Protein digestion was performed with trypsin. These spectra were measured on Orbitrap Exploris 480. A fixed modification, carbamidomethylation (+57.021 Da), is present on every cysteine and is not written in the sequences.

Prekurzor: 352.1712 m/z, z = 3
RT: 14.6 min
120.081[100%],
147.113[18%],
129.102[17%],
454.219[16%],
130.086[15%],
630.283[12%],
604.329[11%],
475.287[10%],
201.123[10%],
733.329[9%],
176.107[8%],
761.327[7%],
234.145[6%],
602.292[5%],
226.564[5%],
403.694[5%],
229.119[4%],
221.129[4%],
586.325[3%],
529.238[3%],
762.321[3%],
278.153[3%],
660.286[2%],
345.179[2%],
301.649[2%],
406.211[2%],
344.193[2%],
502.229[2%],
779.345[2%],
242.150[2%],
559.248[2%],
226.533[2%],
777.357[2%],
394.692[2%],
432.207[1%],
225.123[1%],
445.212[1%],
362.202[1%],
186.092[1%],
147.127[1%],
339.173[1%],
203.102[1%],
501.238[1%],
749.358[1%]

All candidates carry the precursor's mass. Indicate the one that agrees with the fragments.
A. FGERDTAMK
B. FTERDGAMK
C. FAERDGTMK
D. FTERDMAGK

Candidate B: FTERDGAMK. The matched b and y ions number 4 for A, 7 for B, 4 for C and 5 for D.

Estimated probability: 99%
Fragment annotation: [(120.081, "immonium F"), (129.102, "y1-H2O"), (130.086, "y1-NH3"), (147.113, "y1"), (221.129, "a2"), (278.153, "y2"), (339.173, "y6(2+)"), (394.692, "y7-H2O(2+)"), (403.694, "y7(2+)"), (406.211, "y4"), (445.212, "y8-H2O(2+)"), (454.219, "y8(2+)"), (502.229, "internal TERD"), (749.358, "a7"), (777.357, "b7")]